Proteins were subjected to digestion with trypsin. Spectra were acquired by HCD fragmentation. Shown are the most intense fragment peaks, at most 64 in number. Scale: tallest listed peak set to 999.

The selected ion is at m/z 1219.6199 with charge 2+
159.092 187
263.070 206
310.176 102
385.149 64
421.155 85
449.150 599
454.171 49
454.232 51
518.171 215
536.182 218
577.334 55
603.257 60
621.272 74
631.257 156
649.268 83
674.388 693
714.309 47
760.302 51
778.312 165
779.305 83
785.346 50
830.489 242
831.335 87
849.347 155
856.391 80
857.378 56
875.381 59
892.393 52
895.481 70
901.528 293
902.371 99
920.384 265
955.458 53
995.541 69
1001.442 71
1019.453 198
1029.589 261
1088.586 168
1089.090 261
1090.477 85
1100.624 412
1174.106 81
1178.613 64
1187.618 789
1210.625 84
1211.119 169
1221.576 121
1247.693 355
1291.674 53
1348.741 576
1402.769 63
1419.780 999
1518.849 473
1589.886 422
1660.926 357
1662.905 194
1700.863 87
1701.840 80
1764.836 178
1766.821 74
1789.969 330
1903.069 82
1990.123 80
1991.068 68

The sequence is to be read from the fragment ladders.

A neutral mass of 2437.225 Da follows from the precursor at m/z 1219.6199 with charge 2+.

Series: y; read from: C-terminus; start: water plus a proton (19.018):
y2 310.176: +291.158 = a gap consistent with K + Y
y? 577.334: +267.158 = residues left unassigned
y? 674.388: +97.054 = P
y? 830.489: +156.101 = R
y? 901.528: +71.039 = A
y? 1029.589: +128.061 = Q
y? 1100.624: +71.035 = A
y? 1247.693: +147.069 = F
y? 1348.741: +101.048 = T
y? 1419.780: +71.039 = A
y? 1518.849: +99.069 = V
y? 1589.886: +71.037 = A
y? 1660.926: +71.040 = A
y? 1789.969: +129.043 = E
Beyond the last y ion, up to the whole peptide (MH+): 648.26 = residues left unassigned

For the b series, read from the N-terminus and start from a proton (1.007):
b2 263.070: +262.063 = a gap consistent with D + M(+15.99), or M + M
b3 449.150: +186.080 = W
b4 536.182: +87.032 = S
b5 649.268: +113.086 = L/I
b6 778.312: +129.044 = E
b7 849.347: +71.035 = A
b8 920.384: +71.037 = A
b9 1019.453: +99.069 = V
b? 1764.836: +745.383 = residues left unassigned

So far the sequence reads (262.063 Da)WSLEAAVATFAQARP(267.158 Da)(291.158 Da), with masses in place of the unread parts. Mass does not tell L from I, so L stands for either.

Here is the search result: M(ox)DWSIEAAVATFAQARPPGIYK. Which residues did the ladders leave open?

262.063: M(ox)D, 262.062 by calculation
267.158: PGI, 267.158 by calculation
291.158: YK, 291.158 by calculation
Total: 2437.210 Da calculated, 2437.225 Da from the precursor.

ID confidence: firm, 99%
Ion assignments: 1419.780 -> y13, 1187.618 -> p-CH4SO(2+), 674.388 -> y6, 449.150 -> b3, 1348.741 -> y12, 1518.849 -> y14, 1589.886 -> y15, 1100.624 -> y10, 1660.926 -> y16, 1247.693 -> y11, 1789.969 -> y17, 901.528 -> y8, 920.384 -> b8, 1089.090 -> y20(2+) isotope, 1029.589 -> y9, 830.489 -> y7, 536.182 -> b4, 518.171 -> b4-H2O, 263.070 -> b2, 1019.453 -> b9, 159.092 -> W immonium, 1764.836 -> b16, 1088.586 -> y20(2+), 778.312 -> b6, 631.257 -> b5-H2O, 849.347 -> b7, 310.176 -> y2, 902.371 -> b8-H2O, 831.335 -> b7-H2O, 421.155 -> a3, 649.268 -> b5, 856.391 -> b8-CH4SO, 621.272 -> a5, 1001.442 -> b9-H2O, 895.481 -> y17(2+), 995.541 -> y19(2+), 385.149 -> b3-CH4SO, 577.334 -> y5, 955.458 -> b9-CH4SO, 892.393 -> a8, 760.302 -> b6-H2O, 785.346 -> b7-CH4SO, 714.309 -> b6-CH4SO